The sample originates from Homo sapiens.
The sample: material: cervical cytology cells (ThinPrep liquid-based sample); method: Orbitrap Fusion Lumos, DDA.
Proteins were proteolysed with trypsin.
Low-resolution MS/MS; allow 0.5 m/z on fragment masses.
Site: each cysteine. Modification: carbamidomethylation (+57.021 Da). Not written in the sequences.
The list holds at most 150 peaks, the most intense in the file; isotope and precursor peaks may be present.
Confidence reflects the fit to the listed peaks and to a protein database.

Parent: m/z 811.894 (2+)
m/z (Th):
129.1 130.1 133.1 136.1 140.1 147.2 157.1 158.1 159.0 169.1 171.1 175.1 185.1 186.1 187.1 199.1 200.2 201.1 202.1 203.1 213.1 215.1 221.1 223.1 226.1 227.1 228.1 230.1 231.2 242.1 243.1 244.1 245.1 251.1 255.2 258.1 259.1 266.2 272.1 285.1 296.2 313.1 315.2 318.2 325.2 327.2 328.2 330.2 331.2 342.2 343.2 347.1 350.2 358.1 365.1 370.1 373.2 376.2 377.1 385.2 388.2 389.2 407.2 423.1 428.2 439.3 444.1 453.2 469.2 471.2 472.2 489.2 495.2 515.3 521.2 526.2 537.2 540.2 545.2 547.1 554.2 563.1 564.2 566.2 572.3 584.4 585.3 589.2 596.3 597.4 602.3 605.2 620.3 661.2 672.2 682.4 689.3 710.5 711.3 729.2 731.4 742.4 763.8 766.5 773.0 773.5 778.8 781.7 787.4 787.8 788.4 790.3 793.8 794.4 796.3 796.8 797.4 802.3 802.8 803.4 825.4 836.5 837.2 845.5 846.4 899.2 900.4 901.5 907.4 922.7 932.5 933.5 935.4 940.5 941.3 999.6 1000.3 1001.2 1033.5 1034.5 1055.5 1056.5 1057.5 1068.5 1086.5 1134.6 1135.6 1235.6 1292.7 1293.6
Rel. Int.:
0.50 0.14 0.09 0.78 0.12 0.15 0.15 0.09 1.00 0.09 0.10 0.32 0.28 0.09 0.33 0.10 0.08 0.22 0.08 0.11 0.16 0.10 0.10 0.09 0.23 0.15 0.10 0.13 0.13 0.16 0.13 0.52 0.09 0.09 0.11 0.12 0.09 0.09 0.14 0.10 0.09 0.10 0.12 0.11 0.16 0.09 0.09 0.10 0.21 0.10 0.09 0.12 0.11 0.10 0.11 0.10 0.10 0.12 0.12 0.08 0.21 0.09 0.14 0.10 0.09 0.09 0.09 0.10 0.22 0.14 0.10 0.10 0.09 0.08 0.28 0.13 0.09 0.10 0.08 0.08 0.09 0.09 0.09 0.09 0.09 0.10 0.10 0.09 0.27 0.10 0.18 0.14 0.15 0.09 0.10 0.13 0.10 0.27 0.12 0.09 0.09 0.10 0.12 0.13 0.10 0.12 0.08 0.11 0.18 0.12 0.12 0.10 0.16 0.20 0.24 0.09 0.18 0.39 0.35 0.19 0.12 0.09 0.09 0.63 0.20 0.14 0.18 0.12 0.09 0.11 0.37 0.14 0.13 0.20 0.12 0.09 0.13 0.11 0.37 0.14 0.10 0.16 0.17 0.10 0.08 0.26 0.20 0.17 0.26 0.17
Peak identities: y1 147.2; y2 244.1; y3 407.2; y4 521.2; y5 620.3; y7 845.5; y8 932.5; y9 1033.5; y10 1134.6; y11 1235.6; y12 1292.7; b3 331.2; b4 388.2; b5 489.2; y1-H2O 129.1; y2-H2O 226.1; y5-H2O 602.3; b3-H2O 313.1; b4-H2O 370.1; b5-H2O 471.2; b6-H2O 572.3; precursor-H2O++ 802.8; imm Y 136.1; imm W 159.0; y7 13C 846.4; y8 13C 933.5; y9 13C 1034.5; y10 13C 1135.6; y12 13C 1293.6
Match: SGWGTTTSPQVNYPK
Probability: 99%
Theoretical neutral mass: 1621.7736 Da | Explained intensity: 35% | Cleavages seen: 11 of 14 | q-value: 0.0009 | Organism: Homo sapiens | Precursor neutral mass: 1621.773 Da | Termini: one end was not made by the enzyme | Residues the ladder does not order: S1-W3, P9-Q10